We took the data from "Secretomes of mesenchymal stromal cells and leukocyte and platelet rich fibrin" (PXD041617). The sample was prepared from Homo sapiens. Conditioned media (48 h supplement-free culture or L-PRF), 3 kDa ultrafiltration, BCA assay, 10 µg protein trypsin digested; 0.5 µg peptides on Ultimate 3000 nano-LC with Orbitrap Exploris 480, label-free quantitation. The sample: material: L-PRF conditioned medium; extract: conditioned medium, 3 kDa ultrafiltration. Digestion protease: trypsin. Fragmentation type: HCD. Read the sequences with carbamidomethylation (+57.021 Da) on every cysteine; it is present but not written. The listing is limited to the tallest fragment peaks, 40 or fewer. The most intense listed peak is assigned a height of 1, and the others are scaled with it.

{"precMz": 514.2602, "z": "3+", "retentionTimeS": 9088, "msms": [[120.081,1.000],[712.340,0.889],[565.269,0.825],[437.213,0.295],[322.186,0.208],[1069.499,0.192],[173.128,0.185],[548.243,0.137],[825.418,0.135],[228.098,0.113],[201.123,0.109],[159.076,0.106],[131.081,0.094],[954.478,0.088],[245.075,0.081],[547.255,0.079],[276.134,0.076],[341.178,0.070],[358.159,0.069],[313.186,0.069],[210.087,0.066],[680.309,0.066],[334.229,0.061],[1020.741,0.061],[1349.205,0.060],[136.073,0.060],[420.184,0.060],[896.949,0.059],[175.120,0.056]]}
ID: ASSIIDELFQDRF
Posterior probability: 99%
Next best: nothing close
PTMs: none
Theoretical neutral mass: 1539.7569 Da
Precursor mass error: +1.2 ppm
Share of listed intensity explained: 90%
Bond coverage: 8 of 12
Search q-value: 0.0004
From protein: Clusterin (CLU, P10909)
Location: 183-195
Peptide ends: one end was not made by the enzyme
Assigned peaks: 120.081 is Imm-F, 712.340 is y5, 565.269 is y4, 437.213 is y3, 322.186 is y2, 1069.499 is y8, 173.128 is int SI-CO, 548.243 is y4-NH3, 825.418 is y6, 228.098 is b3-H2O, 201.123 is int SI, 159.076 is b2, 131.081 is a2, 954.478 is y7, 245.075 is int DE, 547.255 is y4-H2O, 276.134 is int FQ, 341.178 is b4-H2O, 358.159 is int IDE, 420.184 is y3-NH3